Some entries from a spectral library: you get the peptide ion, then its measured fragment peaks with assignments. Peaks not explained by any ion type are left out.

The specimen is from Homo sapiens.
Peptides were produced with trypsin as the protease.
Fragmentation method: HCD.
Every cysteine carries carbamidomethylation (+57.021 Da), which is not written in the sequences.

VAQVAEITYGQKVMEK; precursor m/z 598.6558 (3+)
129.102 = 15 y1-H2O
136.076 = 19 immonium Y
143.118 = 58 a2
147.113 = 18 y1
171.113 = 63 b2
200.103 = 34 internal AQ
201.087 = 32 internal AE
215.139 = 18 internal IT
282.145 = 15 b3-NH3
299.171 = 70 b3
300.156 = 17 internal VAE
407.196 = 24 y3
506.266 = 17 y4
542.279 = 33 y9++
663.342 = 30 y11++
698.861 = 100 y12++
748.396 = 53 y13++
803.417 = 18 y14-H2O++
803.914 = 38 y14-NH3++
812.424 = 28 y14++
819.443 = 49 y7
847.943 = 36 y15++
982.503 = 39 y8
1083.550 = 62 y9
Assignment confidence: 99%

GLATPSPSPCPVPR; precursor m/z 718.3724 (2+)
143.118 = 25 a2
145.098 = 6 internal AT-CO
157.097 = 9 internal PS-CO
171.113 = 27 b2
173.092 = 11 internal AT
175.119 = 13 y1
185.092 = 13 internal PS
197.129 = 4 internal PV
242.150 = 29 b3
272.172 = 9 y2
294.183 = 4 internal PVP
325.188 = 5 b4-H2O
343.198 = 10 b4
455.235 = 13 y8++
468.294 = 8 y4
547.276 = 5 y10++
597.802 = 4 y11++
725.377 = 17 y6
812.407 = 7 y7
909.462 = 43 y8
996.495 = 19 y9
1093.547 = 100 y10
1194.597 = 5 y11
Assignment confidence: 99%